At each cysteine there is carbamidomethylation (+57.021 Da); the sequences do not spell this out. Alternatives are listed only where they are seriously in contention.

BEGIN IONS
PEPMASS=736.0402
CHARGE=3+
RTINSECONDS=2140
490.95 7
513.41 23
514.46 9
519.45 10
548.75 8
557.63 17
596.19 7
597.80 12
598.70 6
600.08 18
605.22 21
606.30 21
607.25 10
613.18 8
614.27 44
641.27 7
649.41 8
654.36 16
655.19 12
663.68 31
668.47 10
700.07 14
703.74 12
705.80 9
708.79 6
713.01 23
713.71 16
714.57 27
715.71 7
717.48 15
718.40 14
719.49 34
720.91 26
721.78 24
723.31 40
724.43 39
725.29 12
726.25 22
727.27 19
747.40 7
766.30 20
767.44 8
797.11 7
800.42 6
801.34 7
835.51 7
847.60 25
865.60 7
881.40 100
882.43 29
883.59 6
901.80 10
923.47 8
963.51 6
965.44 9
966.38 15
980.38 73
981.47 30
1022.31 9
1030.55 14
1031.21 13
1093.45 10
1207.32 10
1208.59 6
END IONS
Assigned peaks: 606.30 -> y(5), 766.30 -> y(6) +C, 881.40 -> y(7) +D, 980.38 -> y(8) +V, 490.95 -> y(8)++, 1093.45 -> y(9) +L, 668.47 -> y(11)++ +QN, 703.74 -> y(12)++ +A, 747.40 -> y(13)++ +S, 847.60 -> y(15)++ +SL, 513.41 -> b(5), 800.42 -> b(8) +SLS, 557.63 -> b(11)++ +AQN, 614.27 -> b(12)++ +L, 663.68 -> b(13)++ +V, 720.91 -> b(14)++ +D, 901.80 -> b(17)++ +CSN, 966.38 -> b(18)++ +E, 1030.55 -> b(19)++ +E, 963.51 -> y(8)-NH3, 835.51 -> b(16)-H2O++, 514.46 -> b(5) 13C, 607.25 -> y(5) 13C, 767.44 -> y(6) 13C, 882.43 -> y(7) 13C, 981.47 -> y(8) 13C
Candidate: TGKLISLSAQNLVDCSNEEK
Estimated confidence: high, 99%
Share of listed intensity explained: 52%
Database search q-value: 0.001
Protein: Cathepsin S (Ctss, O70370)

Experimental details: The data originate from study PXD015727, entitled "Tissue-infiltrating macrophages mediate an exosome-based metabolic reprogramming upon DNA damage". The origin of the sample is Mus musculus. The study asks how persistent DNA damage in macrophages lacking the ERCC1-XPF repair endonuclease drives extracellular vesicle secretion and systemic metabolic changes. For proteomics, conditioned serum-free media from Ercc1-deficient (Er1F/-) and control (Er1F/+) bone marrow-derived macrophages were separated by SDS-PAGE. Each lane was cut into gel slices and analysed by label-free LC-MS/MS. Sample details: run type: fraction series; material: bone marrow-derived macrophage conditioned medium; medium: serum-free medium; time: 24 hours culture; extract: SDS-PAGE gel slices, in-gel trypsin digest. Digested with trypsin. Mass spectrometer: LTQ Orbitrap. Low-resolution MS/MS; allow 0.5 m/z on fragment masses.